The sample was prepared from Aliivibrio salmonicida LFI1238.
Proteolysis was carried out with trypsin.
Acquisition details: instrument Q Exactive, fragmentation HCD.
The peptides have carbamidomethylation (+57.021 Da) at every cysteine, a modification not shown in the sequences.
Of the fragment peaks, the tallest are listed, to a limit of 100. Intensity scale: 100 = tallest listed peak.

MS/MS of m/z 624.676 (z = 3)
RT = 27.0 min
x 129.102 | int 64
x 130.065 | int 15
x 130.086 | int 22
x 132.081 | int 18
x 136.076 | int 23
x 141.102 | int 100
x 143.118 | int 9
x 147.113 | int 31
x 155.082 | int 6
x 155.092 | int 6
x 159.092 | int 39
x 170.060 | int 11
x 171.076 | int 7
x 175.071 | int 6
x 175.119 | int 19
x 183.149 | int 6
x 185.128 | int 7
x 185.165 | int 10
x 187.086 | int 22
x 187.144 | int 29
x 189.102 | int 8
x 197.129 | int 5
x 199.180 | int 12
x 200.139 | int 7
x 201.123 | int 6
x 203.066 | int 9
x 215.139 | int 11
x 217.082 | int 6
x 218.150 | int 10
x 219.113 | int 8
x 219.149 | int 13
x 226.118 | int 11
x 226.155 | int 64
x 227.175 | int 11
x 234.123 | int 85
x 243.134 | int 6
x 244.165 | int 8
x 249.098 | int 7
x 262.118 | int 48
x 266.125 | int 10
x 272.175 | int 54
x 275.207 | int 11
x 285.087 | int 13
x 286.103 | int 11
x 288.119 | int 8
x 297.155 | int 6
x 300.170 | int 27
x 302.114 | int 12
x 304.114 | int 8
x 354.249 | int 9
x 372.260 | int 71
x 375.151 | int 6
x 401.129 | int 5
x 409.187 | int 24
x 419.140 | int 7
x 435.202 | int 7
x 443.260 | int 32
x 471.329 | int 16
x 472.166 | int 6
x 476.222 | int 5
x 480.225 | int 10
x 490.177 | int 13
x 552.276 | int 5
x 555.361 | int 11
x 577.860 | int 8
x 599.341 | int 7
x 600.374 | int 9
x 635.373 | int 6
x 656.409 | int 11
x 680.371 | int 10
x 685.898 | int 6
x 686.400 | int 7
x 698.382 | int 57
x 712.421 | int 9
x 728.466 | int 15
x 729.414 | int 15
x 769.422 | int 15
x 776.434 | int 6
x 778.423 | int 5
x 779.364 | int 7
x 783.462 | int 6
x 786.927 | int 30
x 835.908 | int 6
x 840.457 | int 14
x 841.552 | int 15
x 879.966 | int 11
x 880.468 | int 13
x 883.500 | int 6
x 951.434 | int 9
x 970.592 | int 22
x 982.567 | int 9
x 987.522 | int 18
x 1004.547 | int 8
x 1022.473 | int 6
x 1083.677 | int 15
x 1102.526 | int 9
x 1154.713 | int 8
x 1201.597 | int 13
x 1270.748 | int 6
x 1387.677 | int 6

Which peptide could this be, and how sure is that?
IWDSTDALELKEVPKK 99%

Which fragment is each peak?
y1-H2O+: 129.10
y1-NH3+: 130.09
y1+: 147.11
imm W: 159.09
a2+: 272.18
y2+: 275.21
internal DST-H2O: 286.10
internal TDA: 288.12
b2+: 300.17
internal DST: 304.11
y3-H2O+: 354.25
y3+: 372.26
internal STDA: 375.15
internal DSTD: 419.14
y4+: 471.33
y10++: 577.86
y5+: 600.37
y11++: 635.37
y12++: 685.90
y12++ M+1: 686.40
y6+: 728.47
y13++: 729.41
y14++: 786.93
y7+: 841.55
y15++: 879.97
y15++ M+1: 880.47
y8+: 970.59
y9+: 1083.68
y10+: 1154.71

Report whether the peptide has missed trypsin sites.
The enzyme failed to cut after K11 and K15, giving a count of 2.

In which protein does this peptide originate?
Dihydrolipoyl dehydrogenase (lpdA, B6ELF5), residues 162 to 177.